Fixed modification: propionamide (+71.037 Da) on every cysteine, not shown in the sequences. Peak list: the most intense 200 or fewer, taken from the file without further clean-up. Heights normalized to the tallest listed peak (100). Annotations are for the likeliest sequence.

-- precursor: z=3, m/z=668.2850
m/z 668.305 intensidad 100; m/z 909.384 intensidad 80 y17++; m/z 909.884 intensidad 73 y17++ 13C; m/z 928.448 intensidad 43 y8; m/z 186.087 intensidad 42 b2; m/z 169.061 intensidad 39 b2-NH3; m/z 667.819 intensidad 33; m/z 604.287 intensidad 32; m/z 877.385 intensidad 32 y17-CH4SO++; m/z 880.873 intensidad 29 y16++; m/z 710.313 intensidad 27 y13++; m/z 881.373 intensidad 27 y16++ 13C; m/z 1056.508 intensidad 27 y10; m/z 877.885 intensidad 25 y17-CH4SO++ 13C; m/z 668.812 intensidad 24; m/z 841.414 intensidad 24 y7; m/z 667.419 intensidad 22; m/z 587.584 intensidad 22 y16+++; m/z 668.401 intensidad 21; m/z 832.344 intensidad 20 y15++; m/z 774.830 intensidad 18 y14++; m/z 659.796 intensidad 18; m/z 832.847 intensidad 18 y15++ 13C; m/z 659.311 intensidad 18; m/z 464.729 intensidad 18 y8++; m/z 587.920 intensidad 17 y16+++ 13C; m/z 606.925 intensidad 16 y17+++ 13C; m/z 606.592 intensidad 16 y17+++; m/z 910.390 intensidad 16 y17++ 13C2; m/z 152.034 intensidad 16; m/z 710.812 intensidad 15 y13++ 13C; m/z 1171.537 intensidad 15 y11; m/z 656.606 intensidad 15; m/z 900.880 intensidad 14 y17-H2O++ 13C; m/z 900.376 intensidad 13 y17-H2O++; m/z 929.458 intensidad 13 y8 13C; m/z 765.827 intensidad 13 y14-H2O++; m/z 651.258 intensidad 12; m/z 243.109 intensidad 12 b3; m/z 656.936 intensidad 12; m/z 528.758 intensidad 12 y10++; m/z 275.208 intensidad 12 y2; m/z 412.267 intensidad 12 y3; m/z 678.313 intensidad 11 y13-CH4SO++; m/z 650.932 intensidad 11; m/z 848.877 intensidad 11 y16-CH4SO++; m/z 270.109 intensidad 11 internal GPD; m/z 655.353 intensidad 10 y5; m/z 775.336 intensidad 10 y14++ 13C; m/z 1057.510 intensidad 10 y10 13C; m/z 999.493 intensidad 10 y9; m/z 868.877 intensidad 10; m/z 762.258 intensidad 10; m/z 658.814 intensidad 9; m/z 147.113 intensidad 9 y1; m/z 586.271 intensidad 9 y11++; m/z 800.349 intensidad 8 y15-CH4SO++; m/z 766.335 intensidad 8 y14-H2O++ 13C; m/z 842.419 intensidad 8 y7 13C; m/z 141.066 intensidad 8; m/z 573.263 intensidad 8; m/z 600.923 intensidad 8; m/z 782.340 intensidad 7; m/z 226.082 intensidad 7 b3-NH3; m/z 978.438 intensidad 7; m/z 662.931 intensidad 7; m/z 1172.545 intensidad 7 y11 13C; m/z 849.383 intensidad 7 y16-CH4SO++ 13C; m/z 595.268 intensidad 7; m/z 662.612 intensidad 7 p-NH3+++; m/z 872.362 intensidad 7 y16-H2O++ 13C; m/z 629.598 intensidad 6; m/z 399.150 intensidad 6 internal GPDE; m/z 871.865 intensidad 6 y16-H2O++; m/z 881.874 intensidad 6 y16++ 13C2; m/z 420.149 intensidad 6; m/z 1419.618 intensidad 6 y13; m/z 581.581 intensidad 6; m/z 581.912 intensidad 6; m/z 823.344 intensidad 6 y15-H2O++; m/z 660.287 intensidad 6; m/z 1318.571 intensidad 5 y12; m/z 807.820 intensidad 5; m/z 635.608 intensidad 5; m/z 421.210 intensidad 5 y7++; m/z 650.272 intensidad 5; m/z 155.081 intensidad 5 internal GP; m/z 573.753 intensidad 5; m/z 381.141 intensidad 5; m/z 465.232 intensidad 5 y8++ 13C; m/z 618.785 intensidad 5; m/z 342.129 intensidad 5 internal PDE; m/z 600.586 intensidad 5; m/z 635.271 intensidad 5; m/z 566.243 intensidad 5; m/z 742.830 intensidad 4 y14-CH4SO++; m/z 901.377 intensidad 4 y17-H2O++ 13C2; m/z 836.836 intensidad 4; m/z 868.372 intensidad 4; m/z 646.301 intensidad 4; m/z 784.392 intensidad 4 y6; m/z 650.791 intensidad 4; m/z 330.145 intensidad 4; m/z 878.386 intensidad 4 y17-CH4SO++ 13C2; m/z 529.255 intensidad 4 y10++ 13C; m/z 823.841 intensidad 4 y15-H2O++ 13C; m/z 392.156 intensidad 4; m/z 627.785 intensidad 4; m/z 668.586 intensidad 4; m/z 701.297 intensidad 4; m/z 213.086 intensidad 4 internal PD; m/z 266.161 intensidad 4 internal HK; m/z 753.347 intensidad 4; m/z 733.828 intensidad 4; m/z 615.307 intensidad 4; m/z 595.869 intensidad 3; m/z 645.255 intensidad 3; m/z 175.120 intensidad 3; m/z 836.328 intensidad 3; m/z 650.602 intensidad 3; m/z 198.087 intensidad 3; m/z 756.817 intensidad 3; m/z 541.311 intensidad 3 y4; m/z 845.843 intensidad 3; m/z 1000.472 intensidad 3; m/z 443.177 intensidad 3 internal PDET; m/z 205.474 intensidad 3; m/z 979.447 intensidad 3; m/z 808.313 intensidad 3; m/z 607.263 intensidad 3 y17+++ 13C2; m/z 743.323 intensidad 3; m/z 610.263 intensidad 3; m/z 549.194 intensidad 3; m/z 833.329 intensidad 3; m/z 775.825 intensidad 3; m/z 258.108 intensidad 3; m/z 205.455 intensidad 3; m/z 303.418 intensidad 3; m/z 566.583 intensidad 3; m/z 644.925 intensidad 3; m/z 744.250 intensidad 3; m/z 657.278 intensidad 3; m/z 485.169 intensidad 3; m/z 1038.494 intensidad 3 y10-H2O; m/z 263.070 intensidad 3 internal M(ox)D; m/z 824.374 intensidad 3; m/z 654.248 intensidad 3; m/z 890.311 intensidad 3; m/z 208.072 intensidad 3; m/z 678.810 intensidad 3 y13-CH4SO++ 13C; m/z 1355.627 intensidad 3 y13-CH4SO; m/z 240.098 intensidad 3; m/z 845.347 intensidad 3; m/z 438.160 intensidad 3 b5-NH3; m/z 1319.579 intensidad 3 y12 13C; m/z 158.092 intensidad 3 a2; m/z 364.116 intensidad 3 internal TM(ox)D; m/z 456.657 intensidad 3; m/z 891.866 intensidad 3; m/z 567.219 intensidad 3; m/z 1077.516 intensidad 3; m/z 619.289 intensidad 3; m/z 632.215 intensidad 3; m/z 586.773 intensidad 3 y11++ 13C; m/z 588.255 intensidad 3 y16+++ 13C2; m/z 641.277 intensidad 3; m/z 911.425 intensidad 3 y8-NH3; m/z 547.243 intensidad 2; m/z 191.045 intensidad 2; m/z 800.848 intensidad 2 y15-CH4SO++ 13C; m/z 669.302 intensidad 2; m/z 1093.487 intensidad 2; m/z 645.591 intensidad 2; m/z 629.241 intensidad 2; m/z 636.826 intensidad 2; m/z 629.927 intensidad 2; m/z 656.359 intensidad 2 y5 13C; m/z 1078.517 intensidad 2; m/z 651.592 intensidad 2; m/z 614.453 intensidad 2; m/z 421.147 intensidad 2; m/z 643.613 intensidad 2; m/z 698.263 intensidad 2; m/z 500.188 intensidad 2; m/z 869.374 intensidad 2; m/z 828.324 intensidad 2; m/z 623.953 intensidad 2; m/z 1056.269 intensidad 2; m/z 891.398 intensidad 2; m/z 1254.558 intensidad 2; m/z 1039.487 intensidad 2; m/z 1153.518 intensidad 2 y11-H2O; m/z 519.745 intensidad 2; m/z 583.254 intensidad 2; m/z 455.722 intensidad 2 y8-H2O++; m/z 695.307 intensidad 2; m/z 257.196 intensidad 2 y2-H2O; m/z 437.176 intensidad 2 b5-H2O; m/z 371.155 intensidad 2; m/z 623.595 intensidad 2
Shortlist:
- GQGPDETM(ox)DGASGENEHKK, 99%
PTMs: oxidation on M8 | Formula: C78H123N25O35S | Theoretical neutral mass: 2001.8334 Da | Taxon: Homo sapiens | Order taken from the database: G1-Q2

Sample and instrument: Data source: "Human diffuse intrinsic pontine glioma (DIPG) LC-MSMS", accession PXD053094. The sample is from Homo sapiens. The study examines how H3.3K27M oncohistones drive CREB5/ID1 expression to sustain stem-like states in diffuse intrinsic pontine glioma cells, and how CREB5 cooperates with BRG1. Flag-tag immunoprecipitation coupled with mass spectrometry was used to identify interaction partners of a Flag-tagged bait, compared with an empty-vector control. Recorded for this sample: material: anti-Flag immunoprecipitate from whole-cell lysate; extract: Flag affinity pull-down, SDS-PAGE gel bands. Peptides were generated by digestion with trypsin. Spectra were acquired by HCD fragmentation; the instrument was Q Exactive HF.